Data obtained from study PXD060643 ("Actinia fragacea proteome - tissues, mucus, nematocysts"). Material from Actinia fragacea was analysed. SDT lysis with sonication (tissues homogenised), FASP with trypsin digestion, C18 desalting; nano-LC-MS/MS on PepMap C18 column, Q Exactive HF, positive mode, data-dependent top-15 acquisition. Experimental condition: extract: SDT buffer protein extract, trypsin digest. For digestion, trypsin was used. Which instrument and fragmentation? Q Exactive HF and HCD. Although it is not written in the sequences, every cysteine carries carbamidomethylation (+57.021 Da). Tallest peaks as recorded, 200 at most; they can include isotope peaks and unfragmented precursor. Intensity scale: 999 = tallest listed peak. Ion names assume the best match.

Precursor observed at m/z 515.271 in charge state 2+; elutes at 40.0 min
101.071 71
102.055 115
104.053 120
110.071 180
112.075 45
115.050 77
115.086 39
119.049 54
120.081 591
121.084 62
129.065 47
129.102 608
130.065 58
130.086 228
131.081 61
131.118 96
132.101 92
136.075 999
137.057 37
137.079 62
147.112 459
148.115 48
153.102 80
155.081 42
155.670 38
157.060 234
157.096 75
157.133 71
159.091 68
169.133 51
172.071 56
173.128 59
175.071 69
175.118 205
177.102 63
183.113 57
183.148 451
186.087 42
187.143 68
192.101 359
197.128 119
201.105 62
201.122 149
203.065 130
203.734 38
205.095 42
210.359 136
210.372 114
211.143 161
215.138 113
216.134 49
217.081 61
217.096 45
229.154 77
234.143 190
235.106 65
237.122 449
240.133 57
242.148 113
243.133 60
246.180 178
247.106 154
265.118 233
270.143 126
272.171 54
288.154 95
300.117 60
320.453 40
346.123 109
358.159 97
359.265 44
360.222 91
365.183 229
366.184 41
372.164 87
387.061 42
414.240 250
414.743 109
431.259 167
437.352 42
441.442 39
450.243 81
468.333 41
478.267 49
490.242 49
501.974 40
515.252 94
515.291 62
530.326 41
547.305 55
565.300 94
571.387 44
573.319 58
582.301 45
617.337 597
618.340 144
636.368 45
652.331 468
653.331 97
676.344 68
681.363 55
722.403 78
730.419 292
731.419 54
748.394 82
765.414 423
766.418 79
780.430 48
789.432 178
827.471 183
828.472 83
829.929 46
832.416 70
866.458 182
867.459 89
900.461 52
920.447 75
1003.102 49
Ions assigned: y1+ +K = 147.112, y2+ +V = 246.180, y3+ +N = 360.222, y4+ +A = 431.259, y4++ = 216.134, y5+ +W = 617.337, y6+ +L = 730.419, y7+ +P = 827.471, y7++ = 414.240, b2+ +SD = 203.065, b3+ +P = 300.117, y1-H2O+ = 129.102, y1-NH3+ = 130.086, y2-NH3+ = 229.154, a2+ = 175.071, int(WAN) = 372.164, int(PLWAN) = 582.301, int(PLWANV) = 681.363, imm. W = 159.091, y1+ 13C = 148.115, y7++ 13C = 414.743, y5+ 13C = 618.340, y6+ 13C = 731.419, y7+ 13C = 828.472
Leading candidate: SDPLWANVK (99%)
Formula: C47H72N12O14 | Share of listed intensity explained: 27% | Backbone bonds with an ion: 7 of 8 | Source protein: Gelsolin-like protein 2 (LOC116299201, A0A6P8I6U1) | Order not shown by the fragments: S1-D2